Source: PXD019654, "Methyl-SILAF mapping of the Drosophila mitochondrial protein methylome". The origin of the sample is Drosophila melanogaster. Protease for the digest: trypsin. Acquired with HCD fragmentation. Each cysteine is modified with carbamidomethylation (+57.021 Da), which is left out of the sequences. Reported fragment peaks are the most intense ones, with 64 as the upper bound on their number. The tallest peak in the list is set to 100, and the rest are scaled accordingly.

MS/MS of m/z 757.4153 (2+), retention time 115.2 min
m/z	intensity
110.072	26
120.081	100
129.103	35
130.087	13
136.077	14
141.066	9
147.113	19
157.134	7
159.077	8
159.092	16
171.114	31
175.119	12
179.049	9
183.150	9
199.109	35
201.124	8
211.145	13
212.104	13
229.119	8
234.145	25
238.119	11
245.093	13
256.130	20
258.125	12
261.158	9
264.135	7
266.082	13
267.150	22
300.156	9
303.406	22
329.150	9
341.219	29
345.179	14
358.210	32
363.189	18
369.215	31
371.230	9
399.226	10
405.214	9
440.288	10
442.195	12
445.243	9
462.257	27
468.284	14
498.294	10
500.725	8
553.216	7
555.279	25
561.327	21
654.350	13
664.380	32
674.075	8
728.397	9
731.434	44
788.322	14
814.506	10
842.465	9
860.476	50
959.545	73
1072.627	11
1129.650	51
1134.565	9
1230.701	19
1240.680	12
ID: ADPTGLVEGIVVESK
P(correct): 99%
Runners-up: -
Molecular formula: C66H112N16O24 | Monoisotopic mass: 1512.8035 Da | Precursor mass error: +8.3 ppm | Matched intensity: 57% | Backbone bonds with an ion: 12 of 14 | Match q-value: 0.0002 | Protein: RE37995p (mIF2, Q8MS23) | Position in protein: 331-345 | Measured neutral mass: 1512.816 Da | Order not shown by the fragments: A1-D2, G9-I10
Ion assignments:
147.113  y1
234.145  y2
363.189  y3
462.257  y4
561.327  y5
731.434  y7
860.476  y8
959.545  y9
1072.627  y10
1129.650  y11
1230.701  y12
664.380  y13^2+
442.195  b5
555.279  b6
654.350  b7
129.103  y1-18
130.087  y1-17
345.179  y3-18
842.465  y8-18
159.077  a2
256.130  a3
171.114  int. GL
199.109  int. PT
201.124  int. VE-28
229.119  int. VE
300.156  int. EGI
369.215  int. PTGL
371.230  int. TGLV
399.226  int. GLVE
468.284  int. PTGLV